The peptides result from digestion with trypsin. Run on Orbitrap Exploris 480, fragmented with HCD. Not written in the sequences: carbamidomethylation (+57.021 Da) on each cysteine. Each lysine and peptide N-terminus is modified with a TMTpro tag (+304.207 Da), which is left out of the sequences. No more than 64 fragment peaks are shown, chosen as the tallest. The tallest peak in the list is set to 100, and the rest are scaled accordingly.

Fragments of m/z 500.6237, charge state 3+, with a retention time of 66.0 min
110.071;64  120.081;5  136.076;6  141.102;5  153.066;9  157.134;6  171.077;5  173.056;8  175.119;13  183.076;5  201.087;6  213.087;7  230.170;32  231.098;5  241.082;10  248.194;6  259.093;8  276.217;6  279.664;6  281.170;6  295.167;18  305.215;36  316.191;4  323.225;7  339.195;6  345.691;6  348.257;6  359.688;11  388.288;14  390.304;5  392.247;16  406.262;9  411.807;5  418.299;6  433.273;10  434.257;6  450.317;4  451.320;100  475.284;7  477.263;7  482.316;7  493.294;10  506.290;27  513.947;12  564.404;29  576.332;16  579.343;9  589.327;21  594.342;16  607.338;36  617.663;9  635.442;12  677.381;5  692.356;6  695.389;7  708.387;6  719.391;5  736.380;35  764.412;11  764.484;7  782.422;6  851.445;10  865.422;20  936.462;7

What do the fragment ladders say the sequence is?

Precursor: m/z 500.6237; charge: 3+; neutral mass: 1498.849 Da.

y ladder, starting at 19.018 for water plus a proton, read from the C-terminus:
y1 451.320: +432.302 = K(+304.21)
y2 564.404: +113.084 = L/I
y3 635.442: +71.038 = A
y4 764.484: +129.042 = E
Taking the last y ion from MH+ leaves 735.37 = residues not identified by this step

Reading from the N-terminal end, the b series starts at a proton (1.007):
b1 392.247: +391.240 = S with the terminal +304.21
b2 506.290: +114.043 = N
b3 607.338: +101.048 = T
b4 736.380: +129.042 = E
b5 865.422: +129.042 = E
b6 936.462: +71.040 = A
Taking water and the last b ion from MH+ leaves 545.38 = a gap that could be K(+304.21) + L/I

Peptide match SNTEEALK; calc. mass 1498.849 Da. Telling L from I takes more than these masses.

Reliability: 99%
Interpreted peaks: {"451.320": "y1", "564.404": "y2", "635.442": "y3", "764.484": "y4", "392.247": "b1", "506.290": "b2", "607.338": "b3", "736.380": "b4", "865.422": "b5", "936.462": "b6", "589.327": "b3-H2O", "579.343": "a3", "708.387": "a4", "305.215": "intact tag"}